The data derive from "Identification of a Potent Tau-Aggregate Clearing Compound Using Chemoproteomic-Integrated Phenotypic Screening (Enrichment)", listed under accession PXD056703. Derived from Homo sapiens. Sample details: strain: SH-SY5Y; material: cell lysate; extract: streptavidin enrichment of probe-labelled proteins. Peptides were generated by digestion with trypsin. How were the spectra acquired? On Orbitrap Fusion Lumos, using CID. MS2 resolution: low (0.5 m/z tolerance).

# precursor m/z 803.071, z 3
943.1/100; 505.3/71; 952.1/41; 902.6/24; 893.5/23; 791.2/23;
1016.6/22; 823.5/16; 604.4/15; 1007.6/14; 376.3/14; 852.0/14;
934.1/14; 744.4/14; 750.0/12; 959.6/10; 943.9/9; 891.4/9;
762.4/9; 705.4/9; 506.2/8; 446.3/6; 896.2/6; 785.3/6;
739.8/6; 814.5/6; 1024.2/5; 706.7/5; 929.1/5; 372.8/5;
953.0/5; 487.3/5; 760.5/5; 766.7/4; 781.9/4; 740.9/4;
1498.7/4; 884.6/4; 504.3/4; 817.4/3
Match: GDVAEGDLIEHFSQFGTVEK[TMT6plex] (confidence 0.90)
Calculated monoisotopic mass: 2406.1906 Da; Backbone bonds with an ion: 6 of 19; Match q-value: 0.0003; Source protein: Heterogeneous nuclear ribonucleoprotein A0 (HNRNPA0, Q13151); Residues: 107-126; Order not fixed by the main ion series: G1-Q14
Annotation: b18-H2O 2+ = 943.1 | y2 = 505.3 | b18 2+ = 952.1 | b17 2+ = 902.6 | b17-H2O 2+ = 893.5 | b19 2+ = 1016.6 | b15 2+ = 823.5 | y3 = 604.4 | b19-H2O 2+ = 1007.6 | y1 = 376.3 | b16 2+ = 852.0 | y5-H2O = 744.4 | b14 2+ = 750.0 | y15-H2O 2+ = 959.6 | y6-H2O = 891.4 | y5 = 762.4 | y4 = 705.4 | y2 iso1 = 506.2 | b15-H2O 2+ = 814.5 | y16-H2O 2+ = 1024.2 | y2-H2O = 487.3 | y11-H2O 2+ = 760.5 | b14 = 1498.7